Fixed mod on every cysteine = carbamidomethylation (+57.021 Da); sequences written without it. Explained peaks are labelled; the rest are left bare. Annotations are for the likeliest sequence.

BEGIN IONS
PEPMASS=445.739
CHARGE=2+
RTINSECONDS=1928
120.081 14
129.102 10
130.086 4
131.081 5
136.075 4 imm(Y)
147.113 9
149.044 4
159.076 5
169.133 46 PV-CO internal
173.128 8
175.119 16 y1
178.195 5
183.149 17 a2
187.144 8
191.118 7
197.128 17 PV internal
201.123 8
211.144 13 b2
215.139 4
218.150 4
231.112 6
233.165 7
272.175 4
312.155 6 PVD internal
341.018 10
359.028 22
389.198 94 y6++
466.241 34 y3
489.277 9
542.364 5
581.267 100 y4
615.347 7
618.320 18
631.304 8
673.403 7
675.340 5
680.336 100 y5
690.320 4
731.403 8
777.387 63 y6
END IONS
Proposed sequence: LPVDQYR (firm)
Formula: C40H63N11O12 | Monoisotopic mass: 889.4658 Da | Explained intensity: 71% | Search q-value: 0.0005 | Source protein: Triple QxxK/R motif-containing protein (TRIQK, Q629K1)

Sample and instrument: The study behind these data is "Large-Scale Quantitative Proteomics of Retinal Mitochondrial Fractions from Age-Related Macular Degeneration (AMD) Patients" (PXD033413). The material is from Homo sapiens. enzyme=trypsin. Tandem mass spectra were obtained on Orbitrap Fusion Lumos.